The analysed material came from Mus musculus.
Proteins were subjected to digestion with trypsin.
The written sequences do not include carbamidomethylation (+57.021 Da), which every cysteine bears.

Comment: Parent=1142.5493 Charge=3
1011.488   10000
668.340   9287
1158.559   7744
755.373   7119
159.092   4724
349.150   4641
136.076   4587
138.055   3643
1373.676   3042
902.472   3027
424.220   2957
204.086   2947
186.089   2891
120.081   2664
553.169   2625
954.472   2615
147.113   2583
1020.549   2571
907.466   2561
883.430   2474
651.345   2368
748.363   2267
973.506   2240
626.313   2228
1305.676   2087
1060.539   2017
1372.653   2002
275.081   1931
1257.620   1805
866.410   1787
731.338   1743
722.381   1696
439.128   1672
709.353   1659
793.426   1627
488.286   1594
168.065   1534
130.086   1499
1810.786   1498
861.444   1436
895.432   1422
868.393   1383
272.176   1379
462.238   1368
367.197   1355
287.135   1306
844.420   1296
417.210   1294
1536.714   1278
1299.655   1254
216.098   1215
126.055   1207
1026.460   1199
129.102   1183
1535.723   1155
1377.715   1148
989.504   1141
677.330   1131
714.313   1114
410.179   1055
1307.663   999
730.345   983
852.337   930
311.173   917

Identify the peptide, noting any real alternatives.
{"ANYLSQALQAGTVWINCYDVFGAQSPFGGYK": "very high, 99%"}

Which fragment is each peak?
- imm. F, 120.081
- y1-H2O, 129.102
- y1-NH3, 130.086
- imm. Y, 136.076
- y1, 147.113
- imm. W, 159.092
- b2, 186.089
- int. SQ, 216.098
- int. NC, 275.081
- int. SQA, 287.135
- b3, 349.150
- y3, 367.197
- y4, 424.220
- int. CYD, 439.128
- b4, 462.238
- int. NCYD, 553.169
- y6, 668.340
- b6, 677.330
- b7-H2O, 730.345
- b7-NH3, 731.338
- b7, 748.363
- y7, 755.373
- b8-NH3, 844.420
- b8, 861.444
- y8-NH3, 866.410
- y8, 883.430
- y9, 954.472
- b9, 989.504
- y10, 1011.488
- b10, 1060.539
- y11, 1158.559
- y12, 1257.620
- b13-H2O, 1299.655
- y13, 1372.653
- y14, 1535.723
- y14 M+1, 1536.714

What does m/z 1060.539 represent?
Assignment for m/z 1060.539: b10, i.e. the first 10 residues (ANYLSQALQA), charge 1+.